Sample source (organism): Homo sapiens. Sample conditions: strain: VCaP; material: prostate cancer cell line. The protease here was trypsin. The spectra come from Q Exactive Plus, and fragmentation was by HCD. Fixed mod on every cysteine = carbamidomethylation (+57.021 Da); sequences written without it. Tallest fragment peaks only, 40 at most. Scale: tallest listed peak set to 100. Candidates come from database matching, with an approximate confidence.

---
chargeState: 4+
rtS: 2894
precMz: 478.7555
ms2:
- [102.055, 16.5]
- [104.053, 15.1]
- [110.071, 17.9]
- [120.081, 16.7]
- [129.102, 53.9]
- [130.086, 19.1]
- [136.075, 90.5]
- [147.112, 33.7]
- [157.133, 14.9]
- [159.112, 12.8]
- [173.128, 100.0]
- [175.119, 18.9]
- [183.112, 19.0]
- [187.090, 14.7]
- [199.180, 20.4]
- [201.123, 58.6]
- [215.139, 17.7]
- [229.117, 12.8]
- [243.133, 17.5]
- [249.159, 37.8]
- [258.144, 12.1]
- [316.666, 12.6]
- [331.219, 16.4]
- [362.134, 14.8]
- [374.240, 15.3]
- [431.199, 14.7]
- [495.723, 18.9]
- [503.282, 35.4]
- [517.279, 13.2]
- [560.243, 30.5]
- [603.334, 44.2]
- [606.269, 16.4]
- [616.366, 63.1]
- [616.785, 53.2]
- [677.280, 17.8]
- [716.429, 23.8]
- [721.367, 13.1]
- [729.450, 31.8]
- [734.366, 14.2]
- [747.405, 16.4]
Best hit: HKLEEELSVLKDQTDK
Match confidence: fairly high, 90%
Modified residues: none
Elemental formula: C82H138N22O30
Calculated mass: 1910.9949 Da
Precursor error: -1.1 ppm
Explained intensity: 17%
Backbone bonds with an ion: 4 of 15
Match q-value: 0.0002
From protein: Golgin subfamily A member 4 (GOLGA4, Q13439)
Taxon: Homo sapiens
Peak annotations:
m/z 129.102: y1-H2O
m/z 147.112: y1
m/z 130.086: y1-NH3
m/z 110.071: immonium H
m/z 102.055: immonium E
m/z 606.269: y5
m/z 734.366: y6
m/z 517.279: y9(2+)